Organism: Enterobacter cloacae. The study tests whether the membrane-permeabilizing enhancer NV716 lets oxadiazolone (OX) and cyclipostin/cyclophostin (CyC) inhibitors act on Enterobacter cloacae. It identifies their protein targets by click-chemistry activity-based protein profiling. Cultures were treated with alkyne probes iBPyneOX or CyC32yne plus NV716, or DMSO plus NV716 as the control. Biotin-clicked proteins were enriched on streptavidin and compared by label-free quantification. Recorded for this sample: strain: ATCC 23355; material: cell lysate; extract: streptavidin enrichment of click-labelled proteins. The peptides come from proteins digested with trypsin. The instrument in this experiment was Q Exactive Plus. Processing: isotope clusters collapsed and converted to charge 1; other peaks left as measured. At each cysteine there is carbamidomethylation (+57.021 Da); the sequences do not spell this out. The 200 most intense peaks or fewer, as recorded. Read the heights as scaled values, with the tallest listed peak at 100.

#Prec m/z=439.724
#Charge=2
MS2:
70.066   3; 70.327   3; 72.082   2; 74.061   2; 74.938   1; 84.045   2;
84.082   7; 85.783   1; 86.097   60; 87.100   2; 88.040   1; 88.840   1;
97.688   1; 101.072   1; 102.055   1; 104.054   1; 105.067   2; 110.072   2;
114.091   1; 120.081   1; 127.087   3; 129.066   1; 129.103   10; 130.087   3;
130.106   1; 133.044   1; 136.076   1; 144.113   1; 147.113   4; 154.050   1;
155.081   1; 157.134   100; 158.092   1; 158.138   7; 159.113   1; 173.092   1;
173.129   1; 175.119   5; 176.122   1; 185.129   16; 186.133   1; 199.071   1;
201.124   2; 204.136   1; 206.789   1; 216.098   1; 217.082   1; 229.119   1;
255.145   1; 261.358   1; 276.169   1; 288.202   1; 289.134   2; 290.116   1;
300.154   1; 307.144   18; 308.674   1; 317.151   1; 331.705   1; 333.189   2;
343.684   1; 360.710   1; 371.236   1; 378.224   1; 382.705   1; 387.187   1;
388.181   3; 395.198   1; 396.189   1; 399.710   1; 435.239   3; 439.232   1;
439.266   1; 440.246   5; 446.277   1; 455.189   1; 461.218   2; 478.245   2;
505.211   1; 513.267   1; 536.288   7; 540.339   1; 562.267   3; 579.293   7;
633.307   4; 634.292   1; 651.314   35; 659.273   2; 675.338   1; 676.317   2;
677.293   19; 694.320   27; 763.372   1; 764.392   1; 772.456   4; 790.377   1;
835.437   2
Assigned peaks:
147.113 y1
307.144 y2
478.245 y3
579.293 y4
694.320 y5
185.129 b2
300.154 b3
129.103 y1-H2O
130.087 y1-NH3
289.134 y2-H2O
290.116 y2-NH3
461.218 y3-NH3
562.267 y4-NH3
676.317 y5-H2O
677.293 y5-NH3
790.377 y6-NH3
395.198 y6-H2O++
157.134 a2
199.071 int DT-H2O
201.124 int ID-CO
217.082 int DT
229.119 int ID
388.181 int DTK(carb)
74.061 Imm-T
84.082 Imm-K-NH3
86.097 Imm-L/I
88.040 Imm-D
133.044 Imm-C(cam)
87.100 Imm-L/I M+1
130.106 y1-H2O M+1
158.138 a2 M+1
186.133 b2 M+1
Ranking:
1. AIDTK(carb)CK [0.90]
Modified residues: carbamylation on K5
Molecular formula: C35H63N11O13S
Calculated mass: 877.4328 Da
Intensity explained: 71%
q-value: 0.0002
Protein's organism: Enterobacter cloacae
Observed mass: 877.433 Da
Order taken from the database: A1-I2